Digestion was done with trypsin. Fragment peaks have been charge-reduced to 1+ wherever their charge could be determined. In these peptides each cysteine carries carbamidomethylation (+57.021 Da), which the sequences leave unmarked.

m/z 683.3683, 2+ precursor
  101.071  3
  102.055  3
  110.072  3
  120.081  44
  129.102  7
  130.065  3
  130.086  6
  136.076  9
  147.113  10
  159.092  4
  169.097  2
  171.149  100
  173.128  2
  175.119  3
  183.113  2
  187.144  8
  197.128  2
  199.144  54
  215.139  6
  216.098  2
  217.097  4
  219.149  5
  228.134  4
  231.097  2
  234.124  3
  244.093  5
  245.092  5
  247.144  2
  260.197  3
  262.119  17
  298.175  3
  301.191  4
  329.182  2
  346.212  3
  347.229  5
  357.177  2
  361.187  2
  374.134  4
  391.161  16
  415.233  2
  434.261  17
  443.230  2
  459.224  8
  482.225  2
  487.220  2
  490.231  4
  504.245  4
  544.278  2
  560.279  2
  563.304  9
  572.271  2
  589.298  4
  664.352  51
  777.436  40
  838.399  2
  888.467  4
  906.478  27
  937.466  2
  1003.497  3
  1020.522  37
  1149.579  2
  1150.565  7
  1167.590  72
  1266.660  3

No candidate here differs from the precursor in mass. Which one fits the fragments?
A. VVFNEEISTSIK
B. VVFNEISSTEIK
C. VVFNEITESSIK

Choice C (VVFNEITESSIK). b and y ion matches: 11 for A, 11 for B and 14 for C.

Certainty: 0.99
Peak labels: 102.055 is E immonium; 120.081 is F immonium; 129.102 is y1-H2O; 130.086 is y1-NH3; 147.113 is y1; 171.149 is a2; 187.144 is int IT-CO; 197.128 is int IT-H2O; 199.144 is b2; 215.139 is int IT; 216.098 is int NE-CO; 219.149 is int VF-CO; 231.097 is int TE; 234.124 is int FN-CO; 244.093 is int NE; 247.144 is int VF; 260.197 is y2; 262.119 is int FN; 346.212 is b3; 347.229 is y3; 357.177 is int NEI; 361.187 is int VFN; 391.161 is int FNE; 434.261 is y4; 443.230 is b4-NH3; 490.231 is int VFNE; 504.245 is int FNEI; 563.304 is y5; 572.271 is b5-NH3; 589.298 is b5; 664.352 is y6; 777.436 is y7; 888.467 is y8-H2O; 906.478 is y8; 1003.497 is y9-NH3; 1020.522 is y9; 1149.579 is y10-H2O; 1150.565 is y10-NH3; 1167.590 is y10; 1266.660 is y11